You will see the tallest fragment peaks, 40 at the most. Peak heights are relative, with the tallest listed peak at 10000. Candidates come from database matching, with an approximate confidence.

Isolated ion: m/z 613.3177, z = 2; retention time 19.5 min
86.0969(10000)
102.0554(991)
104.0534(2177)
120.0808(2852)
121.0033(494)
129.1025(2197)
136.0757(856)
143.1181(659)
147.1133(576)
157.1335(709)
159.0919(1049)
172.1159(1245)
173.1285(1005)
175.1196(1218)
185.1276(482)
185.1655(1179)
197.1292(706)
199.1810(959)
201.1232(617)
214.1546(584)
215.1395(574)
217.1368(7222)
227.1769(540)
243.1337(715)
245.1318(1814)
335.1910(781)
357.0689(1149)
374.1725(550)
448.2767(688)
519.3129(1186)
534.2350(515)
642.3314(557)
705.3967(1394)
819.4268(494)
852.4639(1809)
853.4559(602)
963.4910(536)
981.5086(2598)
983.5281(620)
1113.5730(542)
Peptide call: MLEFWALTSK
Confidence: very strong, 99%
Molecular formula: C58H88N12O15S; Calculated mass: 1224.6213 Da; Bond coverage: 7 of 9; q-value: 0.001; Observed mass: 1224.621 Da
Annotation:
86.0969	immonium L/I
102.0554	immonium E
104.0534	immonium M
120.0808	immonium F
129.1025	y1-H2O+
147.1133	y1+
157.1335	AL-CO internal
159.0919	immonium W
185.1276	AL internal
197.1292	LT-H2O internal
215.1395	LT internal
217.1368	a2+
243.1337	LE internal
245.1318	b2+
335.1910	y3+
374.1725	b3+
448.2767	y4+
519.3129	y5+
534.2350	EFWA internal
705.3967	y6+
852.4639	y7+
963.4910	y8-H2O+
981.5086	y8+

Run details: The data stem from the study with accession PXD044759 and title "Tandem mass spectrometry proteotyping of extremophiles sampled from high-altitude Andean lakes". Sample details: organism: unclassified Chromatiaceae bacterium; strain: isolate SS13; material: cells. Cleaved with trypsin. These spectra were measured on Q Exactive HF.